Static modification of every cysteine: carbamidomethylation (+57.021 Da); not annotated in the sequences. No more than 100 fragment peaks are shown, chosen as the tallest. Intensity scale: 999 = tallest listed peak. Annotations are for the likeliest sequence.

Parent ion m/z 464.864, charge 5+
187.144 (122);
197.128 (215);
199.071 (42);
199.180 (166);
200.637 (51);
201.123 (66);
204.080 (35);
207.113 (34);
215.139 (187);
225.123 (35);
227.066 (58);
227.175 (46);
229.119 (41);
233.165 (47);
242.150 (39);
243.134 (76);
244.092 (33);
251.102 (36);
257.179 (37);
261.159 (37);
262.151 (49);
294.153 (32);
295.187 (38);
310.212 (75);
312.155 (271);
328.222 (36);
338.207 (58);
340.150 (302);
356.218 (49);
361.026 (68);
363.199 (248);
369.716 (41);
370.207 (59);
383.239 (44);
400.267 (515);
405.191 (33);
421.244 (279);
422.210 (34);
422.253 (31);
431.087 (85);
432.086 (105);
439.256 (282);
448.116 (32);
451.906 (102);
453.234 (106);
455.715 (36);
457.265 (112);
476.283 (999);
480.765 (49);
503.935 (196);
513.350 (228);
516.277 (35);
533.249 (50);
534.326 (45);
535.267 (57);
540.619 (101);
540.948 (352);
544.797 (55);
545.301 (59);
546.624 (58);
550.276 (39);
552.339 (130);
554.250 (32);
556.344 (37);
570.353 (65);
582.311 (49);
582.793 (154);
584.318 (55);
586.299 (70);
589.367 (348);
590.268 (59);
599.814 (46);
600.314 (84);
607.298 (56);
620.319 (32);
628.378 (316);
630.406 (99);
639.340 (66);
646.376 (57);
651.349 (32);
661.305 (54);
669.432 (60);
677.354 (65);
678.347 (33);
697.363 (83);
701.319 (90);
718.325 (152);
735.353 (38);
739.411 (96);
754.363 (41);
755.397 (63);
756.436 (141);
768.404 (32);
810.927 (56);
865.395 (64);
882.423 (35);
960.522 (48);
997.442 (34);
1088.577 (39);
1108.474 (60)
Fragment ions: 400.267 = y3, 200.637 = y3++, 513.350 = y4, 257.179 = y4++, 628.378 = y5, 756.436 = y6, 960.522 = y8, 480.765 = y8++, 1088.577 = y10, 544.797 = y10++, 677.354 = y12++, 451.906 = y12+++, 755.397 = y14++, 503.935 = y14+++, 546.624 = y15+++, 584.318 = y16+++, 243.134 = b2, 356.218 = b3, 457.265 = b4, 570.353 = b5, 383.239 = y3-NH3, 739.411 = y6-NH3, 369.716 = y6-H2O++, 370.207 = y6-NH3++, 599.814 = y11-H2O++, 600.314 = y11-NH3++, 225.123 = b2-H2O, 338.207 = b3-H2O, 439.256 = b4-H2O, 552.339 = b5-H2O, 215.139 = a2, 328.222 = a3, 545.301 = y10++ iso1
Call: EILTLLQGVHQGAGFQDIPKR (prob. 99%)
Bond coverage: 13 of 20 | Observed mass: 2319.284 Da | Order taken from the database: E1-I2, G8-V9, H10-Q11, G12-A13, G14-F15, P19-R21

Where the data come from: The specimen is from Homo sapiens. Recorded for this sample: material: exosomes (extracellular vesicles) from AML blasts; clinical group: acute myeloid leukemia; method: LC-MS/MS, Q Exactive. Enzyme used for proteolysis: trypsin. Fragmentation | HCD.